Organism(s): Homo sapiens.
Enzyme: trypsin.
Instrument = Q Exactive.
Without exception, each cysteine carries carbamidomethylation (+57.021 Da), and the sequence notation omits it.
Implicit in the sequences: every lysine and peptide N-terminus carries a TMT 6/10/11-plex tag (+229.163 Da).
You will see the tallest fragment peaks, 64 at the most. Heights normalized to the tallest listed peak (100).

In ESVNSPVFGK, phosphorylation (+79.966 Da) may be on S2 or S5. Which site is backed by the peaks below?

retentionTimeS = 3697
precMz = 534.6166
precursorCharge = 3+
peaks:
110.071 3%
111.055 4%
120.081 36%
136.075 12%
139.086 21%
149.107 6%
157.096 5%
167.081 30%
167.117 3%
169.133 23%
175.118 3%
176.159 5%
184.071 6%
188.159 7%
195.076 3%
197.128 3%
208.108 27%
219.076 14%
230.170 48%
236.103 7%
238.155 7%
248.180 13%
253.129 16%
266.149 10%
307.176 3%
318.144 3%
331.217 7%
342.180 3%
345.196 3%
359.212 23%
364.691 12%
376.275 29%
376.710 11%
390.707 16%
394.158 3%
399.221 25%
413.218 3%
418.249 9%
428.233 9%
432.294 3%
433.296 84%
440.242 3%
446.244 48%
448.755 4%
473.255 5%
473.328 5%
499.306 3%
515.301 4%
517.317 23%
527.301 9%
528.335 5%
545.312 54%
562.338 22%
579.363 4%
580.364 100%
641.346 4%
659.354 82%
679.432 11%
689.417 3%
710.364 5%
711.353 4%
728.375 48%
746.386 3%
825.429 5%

The modification is assigned to S5: ESVNS(+79.97)PVFGK. b2 at 446.244, b3 at 545.312 and b4 at 659.354 can be explained by S5 but not by S2.

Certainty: secure
Annotated peaks: 120.081 Imm-F, 169.133 internal-PV-CO, 197.128 internal-PV, 230.170 cleaved tag, 331.217 a1, 359.212 b1, 376.275 y1, 418.249 a2, 428.233 b2-H2O, 433.296 y2, 446.244 b2, 517.317 a3, 527.301 b3-H2O, 545.312 b3, 580.364 y3, 641.346 b4-H2O, 659.354 b4, 679.432 y4, 728.375 b5-H3PO4, 825.429 b6-H3PO4